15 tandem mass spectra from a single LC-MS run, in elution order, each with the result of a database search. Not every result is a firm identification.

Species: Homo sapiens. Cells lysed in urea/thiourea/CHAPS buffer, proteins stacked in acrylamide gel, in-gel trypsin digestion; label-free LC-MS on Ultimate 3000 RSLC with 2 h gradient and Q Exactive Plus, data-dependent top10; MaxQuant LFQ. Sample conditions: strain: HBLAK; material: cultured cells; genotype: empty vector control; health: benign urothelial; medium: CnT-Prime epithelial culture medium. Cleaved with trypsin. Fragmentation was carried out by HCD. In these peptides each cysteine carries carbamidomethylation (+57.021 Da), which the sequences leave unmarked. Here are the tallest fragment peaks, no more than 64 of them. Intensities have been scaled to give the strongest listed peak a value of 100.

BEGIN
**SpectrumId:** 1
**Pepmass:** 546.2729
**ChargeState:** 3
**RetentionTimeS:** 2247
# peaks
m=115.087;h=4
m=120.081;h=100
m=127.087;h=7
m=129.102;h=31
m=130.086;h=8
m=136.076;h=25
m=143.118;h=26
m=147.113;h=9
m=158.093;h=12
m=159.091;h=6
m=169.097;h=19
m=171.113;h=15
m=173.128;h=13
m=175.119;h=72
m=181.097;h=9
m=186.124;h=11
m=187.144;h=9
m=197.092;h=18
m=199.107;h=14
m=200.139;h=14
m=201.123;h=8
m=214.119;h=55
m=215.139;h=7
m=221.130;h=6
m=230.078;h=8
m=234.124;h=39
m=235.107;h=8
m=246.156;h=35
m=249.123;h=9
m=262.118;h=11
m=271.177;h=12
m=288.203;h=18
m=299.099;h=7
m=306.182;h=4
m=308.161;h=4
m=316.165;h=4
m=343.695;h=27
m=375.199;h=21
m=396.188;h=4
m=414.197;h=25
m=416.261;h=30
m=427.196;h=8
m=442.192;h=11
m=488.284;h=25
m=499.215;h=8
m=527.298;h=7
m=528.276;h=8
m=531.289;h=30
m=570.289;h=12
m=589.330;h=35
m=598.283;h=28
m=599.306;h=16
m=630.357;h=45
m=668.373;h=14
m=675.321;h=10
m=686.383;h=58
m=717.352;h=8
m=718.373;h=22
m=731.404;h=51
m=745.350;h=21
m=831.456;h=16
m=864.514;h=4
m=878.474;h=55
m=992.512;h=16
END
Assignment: QVFELTDQVCELR
Estimated confidence: uncertain, 60%
Peak assignments: 120.081 is immonium F, 158.093 is y1-NH3, 175.119 is y1, 200.139 is a2, 271.177 is y2-NH3, 288.203 is y2, 375.199 is b3, 718.373 is b6
Likely interfering peptide: VNFTVDQIR, charge 2, m/z 546.30; its peaks: 214.119 is b2, 416.261 is y3, 531.289 is y4, 630.357 is y5, 731.404 is y6, 878.474 is y7, 992.512 is y8

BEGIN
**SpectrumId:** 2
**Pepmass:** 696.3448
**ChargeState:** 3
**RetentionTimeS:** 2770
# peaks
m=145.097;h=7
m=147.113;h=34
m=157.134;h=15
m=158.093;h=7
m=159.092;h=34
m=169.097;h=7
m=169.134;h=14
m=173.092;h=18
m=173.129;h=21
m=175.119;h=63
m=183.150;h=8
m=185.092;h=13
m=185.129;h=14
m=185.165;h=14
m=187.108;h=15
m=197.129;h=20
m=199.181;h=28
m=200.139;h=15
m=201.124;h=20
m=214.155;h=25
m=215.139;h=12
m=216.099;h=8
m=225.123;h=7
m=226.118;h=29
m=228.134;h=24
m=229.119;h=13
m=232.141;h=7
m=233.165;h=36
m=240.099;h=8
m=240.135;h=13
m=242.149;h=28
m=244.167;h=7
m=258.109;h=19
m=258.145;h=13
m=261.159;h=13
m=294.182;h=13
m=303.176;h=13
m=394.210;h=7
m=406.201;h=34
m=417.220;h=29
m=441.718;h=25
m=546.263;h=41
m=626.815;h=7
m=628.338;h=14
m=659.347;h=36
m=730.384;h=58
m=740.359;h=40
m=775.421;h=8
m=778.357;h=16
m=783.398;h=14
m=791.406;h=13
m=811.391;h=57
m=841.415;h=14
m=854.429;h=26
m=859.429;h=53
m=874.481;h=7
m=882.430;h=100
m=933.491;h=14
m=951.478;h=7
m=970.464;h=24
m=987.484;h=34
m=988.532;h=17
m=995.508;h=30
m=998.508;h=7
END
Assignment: no confident match

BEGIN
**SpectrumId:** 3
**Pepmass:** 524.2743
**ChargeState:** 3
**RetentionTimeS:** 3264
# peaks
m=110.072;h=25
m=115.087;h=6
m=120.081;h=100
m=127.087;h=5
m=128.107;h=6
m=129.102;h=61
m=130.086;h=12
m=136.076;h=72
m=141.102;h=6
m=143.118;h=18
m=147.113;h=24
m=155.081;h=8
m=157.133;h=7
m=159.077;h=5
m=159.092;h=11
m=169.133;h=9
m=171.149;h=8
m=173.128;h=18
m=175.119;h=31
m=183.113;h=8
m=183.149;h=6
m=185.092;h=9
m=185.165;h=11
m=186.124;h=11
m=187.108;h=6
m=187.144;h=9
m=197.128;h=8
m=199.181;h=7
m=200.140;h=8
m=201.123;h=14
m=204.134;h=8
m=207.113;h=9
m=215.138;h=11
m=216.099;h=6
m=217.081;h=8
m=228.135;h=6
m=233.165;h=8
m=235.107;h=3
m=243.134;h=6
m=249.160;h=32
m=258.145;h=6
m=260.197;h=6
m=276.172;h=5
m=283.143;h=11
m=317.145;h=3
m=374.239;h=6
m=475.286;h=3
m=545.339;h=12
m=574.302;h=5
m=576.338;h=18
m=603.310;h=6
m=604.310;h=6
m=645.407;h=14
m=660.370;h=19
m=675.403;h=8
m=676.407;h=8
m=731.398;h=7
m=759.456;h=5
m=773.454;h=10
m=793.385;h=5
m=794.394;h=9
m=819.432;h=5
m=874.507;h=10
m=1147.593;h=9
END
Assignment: LYFSDATLDKIER
Estimated confidence: secure, 99%
Intensity explained: 36% | Bonds covered: 6 of 12 | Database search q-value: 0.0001
Peak assignments: 120.081 is immonium F, 136.076 is immonium Y, 175.119 is y1, 249.160 is a2, 545.339 is y4, 574.302 is y10++, 660.370 is y5, 773.454 is y6, 874.507 is y7, 1147.593 is y10

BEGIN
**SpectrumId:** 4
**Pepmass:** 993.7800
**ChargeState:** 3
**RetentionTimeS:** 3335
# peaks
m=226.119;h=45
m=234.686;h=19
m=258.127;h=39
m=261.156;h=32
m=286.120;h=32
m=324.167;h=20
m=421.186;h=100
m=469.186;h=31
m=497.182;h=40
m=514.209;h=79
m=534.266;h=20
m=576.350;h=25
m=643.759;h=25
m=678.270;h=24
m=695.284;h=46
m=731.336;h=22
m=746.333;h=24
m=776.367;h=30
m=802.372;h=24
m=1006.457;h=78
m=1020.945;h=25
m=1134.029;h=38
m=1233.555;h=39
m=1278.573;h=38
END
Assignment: none found

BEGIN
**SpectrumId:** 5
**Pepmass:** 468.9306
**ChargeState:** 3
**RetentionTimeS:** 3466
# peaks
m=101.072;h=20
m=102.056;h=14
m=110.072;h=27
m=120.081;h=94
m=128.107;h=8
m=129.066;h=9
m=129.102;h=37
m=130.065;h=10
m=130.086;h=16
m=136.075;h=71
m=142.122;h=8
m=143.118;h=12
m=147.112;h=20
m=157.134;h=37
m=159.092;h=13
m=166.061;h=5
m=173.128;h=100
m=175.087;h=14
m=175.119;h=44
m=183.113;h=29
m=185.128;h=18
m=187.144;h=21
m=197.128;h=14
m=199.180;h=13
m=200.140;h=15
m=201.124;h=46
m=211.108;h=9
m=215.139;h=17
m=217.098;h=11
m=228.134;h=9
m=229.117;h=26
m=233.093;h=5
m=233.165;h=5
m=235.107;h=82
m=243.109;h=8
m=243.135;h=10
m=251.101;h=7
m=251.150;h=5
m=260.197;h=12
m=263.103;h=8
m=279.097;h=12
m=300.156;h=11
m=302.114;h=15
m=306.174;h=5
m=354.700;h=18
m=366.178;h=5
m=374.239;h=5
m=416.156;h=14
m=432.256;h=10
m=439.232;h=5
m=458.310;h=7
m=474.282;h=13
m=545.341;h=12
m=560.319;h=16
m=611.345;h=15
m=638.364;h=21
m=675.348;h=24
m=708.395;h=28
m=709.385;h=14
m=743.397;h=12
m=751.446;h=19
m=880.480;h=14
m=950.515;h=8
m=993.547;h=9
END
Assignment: LNQVELPHWLR
Estimated confidence: secure, 99%
Intensity explained: 19% | Bonds covered: 6 of 10 | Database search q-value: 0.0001
Peak assignments: 101.072 is immonium Q, 102.056 is immonium E, 110.072 is immonium H, 159.092 is immonium W, 175.119 is y1, 200.140 is a2, 211.108 is b2-NH3, 228.134 is b2, 306.174 is y4++, 354.700 is y5++, 474.282 is y3, 611.345 is y4, 708.395 is y5, 950.515 is y7

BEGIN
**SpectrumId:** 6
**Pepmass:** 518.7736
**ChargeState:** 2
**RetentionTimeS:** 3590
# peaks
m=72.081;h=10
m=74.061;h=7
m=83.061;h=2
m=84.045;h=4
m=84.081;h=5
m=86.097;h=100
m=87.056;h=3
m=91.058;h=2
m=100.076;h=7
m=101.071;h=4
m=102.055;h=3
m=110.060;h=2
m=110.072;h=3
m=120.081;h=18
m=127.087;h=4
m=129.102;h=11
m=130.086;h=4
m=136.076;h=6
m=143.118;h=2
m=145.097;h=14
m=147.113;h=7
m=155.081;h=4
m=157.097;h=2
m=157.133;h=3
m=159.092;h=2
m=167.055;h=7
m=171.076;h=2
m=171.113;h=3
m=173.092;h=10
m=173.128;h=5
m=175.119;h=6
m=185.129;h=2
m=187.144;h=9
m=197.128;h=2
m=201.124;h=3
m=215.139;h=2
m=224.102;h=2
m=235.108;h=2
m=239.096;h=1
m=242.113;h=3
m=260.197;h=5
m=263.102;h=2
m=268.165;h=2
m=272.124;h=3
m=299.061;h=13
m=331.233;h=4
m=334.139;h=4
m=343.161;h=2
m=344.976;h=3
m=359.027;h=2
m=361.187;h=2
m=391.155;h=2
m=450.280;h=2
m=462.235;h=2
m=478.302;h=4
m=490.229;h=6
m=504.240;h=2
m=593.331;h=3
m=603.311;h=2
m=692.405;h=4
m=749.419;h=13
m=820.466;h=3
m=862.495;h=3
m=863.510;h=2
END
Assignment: no confident match

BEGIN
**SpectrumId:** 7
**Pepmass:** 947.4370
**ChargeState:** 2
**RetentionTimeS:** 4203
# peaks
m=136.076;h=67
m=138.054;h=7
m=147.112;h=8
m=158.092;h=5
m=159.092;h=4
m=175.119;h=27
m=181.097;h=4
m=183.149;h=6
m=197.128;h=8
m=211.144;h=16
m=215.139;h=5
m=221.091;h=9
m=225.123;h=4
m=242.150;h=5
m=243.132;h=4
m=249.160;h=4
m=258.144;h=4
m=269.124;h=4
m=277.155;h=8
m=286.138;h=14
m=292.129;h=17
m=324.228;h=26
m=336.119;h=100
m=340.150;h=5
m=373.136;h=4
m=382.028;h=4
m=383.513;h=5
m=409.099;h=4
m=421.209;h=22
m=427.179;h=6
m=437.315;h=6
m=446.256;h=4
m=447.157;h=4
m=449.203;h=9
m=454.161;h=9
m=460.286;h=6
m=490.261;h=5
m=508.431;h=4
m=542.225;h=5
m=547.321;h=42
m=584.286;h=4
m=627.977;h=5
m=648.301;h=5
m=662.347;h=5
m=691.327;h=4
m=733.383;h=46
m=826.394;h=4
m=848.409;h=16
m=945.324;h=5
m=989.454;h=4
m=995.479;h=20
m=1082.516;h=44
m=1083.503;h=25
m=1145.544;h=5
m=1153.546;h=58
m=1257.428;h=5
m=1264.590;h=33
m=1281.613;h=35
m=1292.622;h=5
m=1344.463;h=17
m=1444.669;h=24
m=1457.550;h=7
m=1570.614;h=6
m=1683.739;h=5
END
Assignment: LPLLLSCCCGDDESVR
Estimated confidence: probable, 90%
Intensity explained: 14% | Bonds covered: 7 of 15 | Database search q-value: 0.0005
Peak assignments: 158.092 is y1-NH3, 175.119 is y1, 183.149 is a2, 211.144 is b2, 324.228 is b3, 437.315 is b4, 490.261 is y4, 1257.428 is y10, 1344.463 is y11, 1457.550 is y12, 1570.614 is y13
Likely interfering peptide: YGDLYQASFDADSATLR, charge 2, m/z 946.94; its peaks: 221.091 is b2, 336.119 is b3, 449.203 is b4, 460.286 is y4, 547.321 is y5, 662.347 is y6, 733.383 is y7, 848.409 is y8, 995.479 is y9, 1082.516 is y10, 1153.546 is y11, 1281.613 is y12, 1444.669 is y13

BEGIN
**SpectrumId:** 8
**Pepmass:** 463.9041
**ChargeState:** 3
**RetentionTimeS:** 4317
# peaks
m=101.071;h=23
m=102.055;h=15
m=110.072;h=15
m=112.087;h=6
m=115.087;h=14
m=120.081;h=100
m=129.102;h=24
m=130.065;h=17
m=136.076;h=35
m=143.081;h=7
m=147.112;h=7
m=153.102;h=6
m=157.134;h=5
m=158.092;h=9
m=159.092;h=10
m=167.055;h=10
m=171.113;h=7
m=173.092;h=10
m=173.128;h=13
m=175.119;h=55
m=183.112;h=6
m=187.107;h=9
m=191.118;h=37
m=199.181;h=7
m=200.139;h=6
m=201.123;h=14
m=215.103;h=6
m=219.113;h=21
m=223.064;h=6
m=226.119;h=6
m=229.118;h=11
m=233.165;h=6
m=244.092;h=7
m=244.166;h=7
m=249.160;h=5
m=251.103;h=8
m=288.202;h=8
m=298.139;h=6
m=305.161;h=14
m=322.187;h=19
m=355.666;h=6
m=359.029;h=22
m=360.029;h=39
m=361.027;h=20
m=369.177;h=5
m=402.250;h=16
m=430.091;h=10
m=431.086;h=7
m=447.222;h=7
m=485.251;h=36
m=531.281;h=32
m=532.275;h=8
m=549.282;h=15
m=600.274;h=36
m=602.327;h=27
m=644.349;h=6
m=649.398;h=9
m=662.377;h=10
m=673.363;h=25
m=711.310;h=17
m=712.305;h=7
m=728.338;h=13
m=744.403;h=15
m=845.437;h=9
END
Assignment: KFWSLQDYFR
Estimated confidence: secure, 99%
Intensity explained: 44% | Bonds covered: 6 of 9 | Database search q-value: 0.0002
Peak assignments: 101.071 is immonium Q, 112.087 is immonium R-NH3, 120.081 is immonium F, 136.076 is immonium Y, 158.092 is y1-NH3, 159.092 is immonium W, 173.128 is int. SL-CO, 175.119 is y1, 183.112 is int. SL-H2O, 201.123 is int. SL, 244.092 is int. QD, 305.161 is y2-NH3, 322.187 is y2, 355.666 is y5-H2O++, 485.251 is y3, 549.282 is b4, 600.274 is y4, 711.310 is y5-NH3, 728.338 is y5
Likely interfering peptide: AFIDVTAAAENIR, charge 3, m/z 464.25; its peaks: 219.113 is b2, 288.202 is y2, 402.250 is y3, 447.222 is b4, 602.327 is y5, 673.363 is y6, 744.403 is y7

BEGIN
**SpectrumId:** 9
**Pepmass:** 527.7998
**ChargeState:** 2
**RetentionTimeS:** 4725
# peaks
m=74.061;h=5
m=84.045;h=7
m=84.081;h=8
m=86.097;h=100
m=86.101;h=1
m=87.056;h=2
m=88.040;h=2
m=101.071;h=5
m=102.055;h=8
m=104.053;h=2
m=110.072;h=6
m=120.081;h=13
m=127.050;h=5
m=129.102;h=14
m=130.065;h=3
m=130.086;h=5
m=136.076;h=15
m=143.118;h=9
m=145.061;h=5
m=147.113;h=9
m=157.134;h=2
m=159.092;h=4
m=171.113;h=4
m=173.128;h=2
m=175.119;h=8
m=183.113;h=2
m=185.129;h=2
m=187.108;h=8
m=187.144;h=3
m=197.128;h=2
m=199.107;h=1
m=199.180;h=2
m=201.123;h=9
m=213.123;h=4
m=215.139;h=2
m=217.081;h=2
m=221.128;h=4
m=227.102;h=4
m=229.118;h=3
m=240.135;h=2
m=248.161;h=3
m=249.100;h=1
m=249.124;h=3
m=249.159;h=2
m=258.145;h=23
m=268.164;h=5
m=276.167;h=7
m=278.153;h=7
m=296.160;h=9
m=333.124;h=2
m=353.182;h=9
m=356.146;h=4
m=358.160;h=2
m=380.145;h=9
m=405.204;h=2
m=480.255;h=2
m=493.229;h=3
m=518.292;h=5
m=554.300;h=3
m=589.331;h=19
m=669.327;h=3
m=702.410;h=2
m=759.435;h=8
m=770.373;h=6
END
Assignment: (-17.03)-QAIGIALETR
Estimated confidence: secure, 99%
Intensity explained: 51% | Bonds covered: 6 of 9 | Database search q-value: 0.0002
Peak assignments: 74.061 is immonium T, 84.045 is a1, 86.097 is immonium L/I, 101.071 is immonium Q, 102.055 is immonium E, 143.118 is int. IG-CO, 157.134 is int. AI-CO, 171.113 is int. IG, 175.119 is y1, 185.129 is int. AI, 268.164 is a3, 276.167 is y2, 278.153 is b3-H2O, 296.160 is b3, 353.182 is b4, 518.292 is y4, 589.331 is y5, 702.410 is y6, 759.435 is y7

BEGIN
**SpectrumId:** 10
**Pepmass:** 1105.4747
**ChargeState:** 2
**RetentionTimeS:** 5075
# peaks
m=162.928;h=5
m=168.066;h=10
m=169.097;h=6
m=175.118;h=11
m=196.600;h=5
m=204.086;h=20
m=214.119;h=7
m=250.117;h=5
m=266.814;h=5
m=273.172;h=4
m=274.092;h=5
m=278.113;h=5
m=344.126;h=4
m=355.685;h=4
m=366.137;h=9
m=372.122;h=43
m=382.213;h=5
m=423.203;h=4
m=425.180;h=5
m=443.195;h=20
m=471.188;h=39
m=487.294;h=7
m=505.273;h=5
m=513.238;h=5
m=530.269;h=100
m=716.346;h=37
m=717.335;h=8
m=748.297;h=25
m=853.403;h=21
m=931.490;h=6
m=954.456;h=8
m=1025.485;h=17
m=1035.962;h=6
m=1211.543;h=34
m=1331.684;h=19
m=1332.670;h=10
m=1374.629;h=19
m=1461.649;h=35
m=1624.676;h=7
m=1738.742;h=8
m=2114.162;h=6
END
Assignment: no reliable match

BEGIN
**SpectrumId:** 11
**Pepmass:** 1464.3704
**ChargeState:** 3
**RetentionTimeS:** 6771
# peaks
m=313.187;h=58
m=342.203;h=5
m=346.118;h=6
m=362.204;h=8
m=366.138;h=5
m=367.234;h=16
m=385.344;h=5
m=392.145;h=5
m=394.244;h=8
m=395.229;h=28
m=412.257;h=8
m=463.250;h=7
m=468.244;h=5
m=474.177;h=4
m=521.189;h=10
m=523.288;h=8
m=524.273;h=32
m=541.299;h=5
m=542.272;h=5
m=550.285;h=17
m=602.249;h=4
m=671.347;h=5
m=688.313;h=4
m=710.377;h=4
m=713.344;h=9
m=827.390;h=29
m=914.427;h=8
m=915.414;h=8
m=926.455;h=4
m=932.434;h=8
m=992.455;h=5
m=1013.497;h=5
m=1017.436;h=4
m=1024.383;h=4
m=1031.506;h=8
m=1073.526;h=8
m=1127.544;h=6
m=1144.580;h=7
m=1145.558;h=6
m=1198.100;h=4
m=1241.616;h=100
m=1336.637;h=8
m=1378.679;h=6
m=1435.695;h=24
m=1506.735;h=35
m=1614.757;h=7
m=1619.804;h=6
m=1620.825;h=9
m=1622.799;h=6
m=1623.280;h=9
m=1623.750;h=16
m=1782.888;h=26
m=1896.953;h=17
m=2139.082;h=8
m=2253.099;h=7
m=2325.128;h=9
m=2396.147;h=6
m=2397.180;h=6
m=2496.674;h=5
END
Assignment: unknown

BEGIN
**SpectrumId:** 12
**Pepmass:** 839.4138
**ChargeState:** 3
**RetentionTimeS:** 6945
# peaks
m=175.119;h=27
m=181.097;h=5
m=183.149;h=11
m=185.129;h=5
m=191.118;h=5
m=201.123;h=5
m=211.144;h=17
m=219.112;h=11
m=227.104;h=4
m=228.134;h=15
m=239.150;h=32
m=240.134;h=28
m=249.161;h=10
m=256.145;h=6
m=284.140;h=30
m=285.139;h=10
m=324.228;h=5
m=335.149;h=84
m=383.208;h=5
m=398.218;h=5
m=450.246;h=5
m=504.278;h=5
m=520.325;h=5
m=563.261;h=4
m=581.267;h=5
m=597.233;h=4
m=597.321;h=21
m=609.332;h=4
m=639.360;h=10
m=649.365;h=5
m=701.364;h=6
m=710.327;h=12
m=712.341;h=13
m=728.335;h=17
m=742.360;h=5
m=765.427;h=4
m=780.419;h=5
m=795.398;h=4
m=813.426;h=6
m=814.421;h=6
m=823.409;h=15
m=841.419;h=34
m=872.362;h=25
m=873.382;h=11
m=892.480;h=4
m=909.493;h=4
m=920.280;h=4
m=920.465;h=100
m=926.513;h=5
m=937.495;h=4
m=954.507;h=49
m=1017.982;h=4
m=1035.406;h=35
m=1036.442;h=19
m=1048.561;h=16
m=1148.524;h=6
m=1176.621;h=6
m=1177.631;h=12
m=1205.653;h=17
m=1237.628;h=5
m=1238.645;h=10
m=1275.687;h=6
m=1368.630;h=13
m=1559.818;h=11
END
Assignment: LAVVHESEGLLGYIYCDFFQR
Estimated confidence: secure, 99%
Intensity explained: 14% | Bonds covered: 10 of 20 | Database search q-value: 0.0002
Peak assignments: 175.119 is y1, 185.129 is b2, 450.246 is y3, 520.325 is b5, 597.321 is y4, 649.365 is b6, 712.341 is y5, 872.362 is y6, 1148.524 is y8, 1205.653 is b12

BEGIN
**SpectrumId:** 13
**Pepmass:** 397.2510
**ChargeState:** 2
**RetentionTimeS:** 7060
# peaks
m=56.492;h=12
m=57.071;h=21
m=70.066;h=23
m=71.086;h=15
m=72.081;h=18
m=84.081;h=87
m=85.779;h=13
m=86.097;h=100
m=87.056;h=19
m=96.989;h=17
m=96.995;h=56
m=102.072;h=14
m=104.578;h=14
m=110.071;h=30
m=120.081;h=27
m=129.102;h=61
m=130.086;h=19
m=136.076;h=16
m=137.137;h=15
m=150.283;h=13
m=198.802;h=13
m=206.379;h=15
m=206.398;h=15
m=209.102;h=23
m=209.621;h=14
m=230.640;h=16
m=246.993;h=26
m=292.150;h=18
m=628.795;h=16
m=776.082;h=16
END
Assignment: KVKAYGK
Estimated confidence: uncertain, 60%
Peak assignments: 72.081 is immonium V, 84.081 is immonium K-NH3, 129.102 is y1-H2O, 130.086 is y1-NH3, 136.076 is immonium Y

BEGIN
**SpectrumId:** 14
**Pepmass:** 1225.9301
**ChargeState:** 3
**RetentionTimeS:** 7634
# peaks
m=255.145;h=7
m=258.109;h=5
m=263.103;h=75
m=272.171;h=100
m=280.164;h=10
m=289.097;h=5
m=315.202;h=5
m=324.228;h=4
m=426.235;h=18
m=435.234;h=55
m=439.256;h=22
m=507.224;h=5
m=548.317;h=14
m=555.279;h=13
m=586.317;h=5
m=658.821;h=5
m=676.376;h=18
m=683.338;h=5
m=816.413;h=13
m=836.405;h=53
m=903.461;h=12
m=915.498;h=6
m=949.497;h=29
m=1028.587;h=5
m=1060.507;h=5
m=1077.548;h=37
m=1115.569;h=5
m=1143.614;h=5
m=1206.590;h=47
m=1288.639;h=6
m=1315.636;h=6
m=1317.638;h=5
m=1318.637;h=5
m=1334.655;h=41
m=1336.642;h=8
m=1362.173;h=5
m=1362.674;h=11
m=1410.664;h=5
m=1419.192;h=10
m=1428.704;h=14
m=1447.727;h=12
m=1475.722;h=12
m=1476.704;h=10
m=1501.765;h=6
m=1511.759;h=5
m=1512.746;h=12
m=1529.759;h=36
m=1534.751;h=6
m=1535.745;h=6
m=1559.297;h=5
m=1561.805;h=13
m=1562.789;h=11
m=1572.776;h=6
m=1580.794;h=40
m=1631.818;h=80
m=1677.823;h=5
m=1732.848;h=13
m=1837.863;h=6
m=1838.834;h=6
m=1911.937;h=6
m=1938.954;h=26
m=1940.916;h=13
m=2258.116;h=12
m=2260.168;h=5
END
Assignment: not identified

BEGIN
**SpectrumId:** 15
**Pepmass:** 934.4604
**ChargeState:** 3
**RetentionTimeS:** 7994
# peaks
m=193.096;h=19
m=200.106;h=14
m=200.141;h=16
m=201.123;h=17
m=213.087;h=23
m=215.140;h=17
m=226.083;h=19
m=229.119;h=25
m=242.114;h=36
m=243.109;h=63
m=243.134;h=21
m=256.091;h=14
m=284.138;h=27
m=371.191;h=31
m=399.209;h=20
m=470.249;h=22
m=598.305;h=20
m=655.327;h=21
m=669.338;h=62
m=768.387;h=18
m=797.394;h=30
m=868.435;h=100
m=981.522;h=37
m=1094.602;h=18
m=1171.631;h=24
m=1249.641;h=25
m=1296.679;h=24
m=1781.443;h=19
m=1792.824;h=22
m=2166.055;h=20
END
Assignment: NQPWLEQLFDSFSDLLAQAQAHSR
Estimated confidence: probable, 90%
Intensity explained: 69% | Bonds covered: 10 of 23 | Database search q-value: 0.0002
Peak assignments: 200.106 is y3++, 201.123 is int. DL-CO, 215.140 is int. LE-CO, 226.083 is b2-NH3, 229.119 is int. DL, 243.109 is b2, 243.134 is int. LE, 284.138 is int. PW, 371.191 is int. LEQ, 399.209 is y3, 470.249 is y4, 598.305 is y5, 669.338 is y6, 797.394 is y7, 868.435 is y8, 981.522 is y9, 1094.602 is y10, 1296.679 is y12